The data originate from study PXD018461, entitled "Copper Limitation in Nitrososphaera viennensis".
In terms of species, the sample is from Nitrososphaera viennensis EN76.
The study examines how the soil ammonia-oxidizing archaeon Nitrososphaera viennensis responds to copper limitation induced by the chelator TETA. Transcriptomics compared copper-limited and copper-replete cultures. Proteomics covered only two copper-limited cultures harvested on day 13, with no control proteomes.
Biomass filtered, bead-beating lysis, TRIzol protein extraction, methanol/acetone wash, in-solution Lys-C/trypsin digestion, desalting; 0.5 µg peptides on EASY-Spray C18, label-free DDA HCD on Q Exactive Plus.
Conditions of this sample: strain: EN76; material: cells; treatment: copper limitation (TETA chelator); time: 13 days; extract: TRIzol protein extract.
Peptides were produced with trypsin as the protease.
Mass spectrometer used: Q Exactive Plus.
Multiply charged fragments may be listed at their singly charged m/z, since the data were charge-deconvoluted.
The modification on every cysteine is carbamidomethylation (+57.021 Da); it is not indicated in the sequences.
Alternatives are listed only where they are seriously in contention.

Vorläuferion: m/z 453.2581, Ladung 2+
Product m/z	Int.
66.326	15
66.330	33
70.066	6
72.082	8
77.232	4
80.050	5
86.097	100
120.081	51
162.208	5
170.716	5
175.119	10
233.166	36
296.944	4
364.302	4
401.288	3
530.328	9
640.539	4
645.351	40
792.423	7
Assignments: 175.119 y1 +R, 401.288 y3 +LL, 530.328 y4 +E, 645.351 y5 +D, 792.423 y6 +F, 233.166 a2, 86.097 Imm-L/I, 120.081 Imm-F
Top candidate: LFDELLR
ID confidence: confident, 99%
Other possibilities: nothing close
Monoisotopic mass: 904.5018 Da
Share of listed intensity explained: 74%
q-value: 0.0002
From protein: Glutamate-1-semialdehyde 2,1-aminomutase (hemL2, A0A060HNL0)
Residues: 392-398
Neutral mass: 904.502 Da
Residues whose order the peaks leave open: none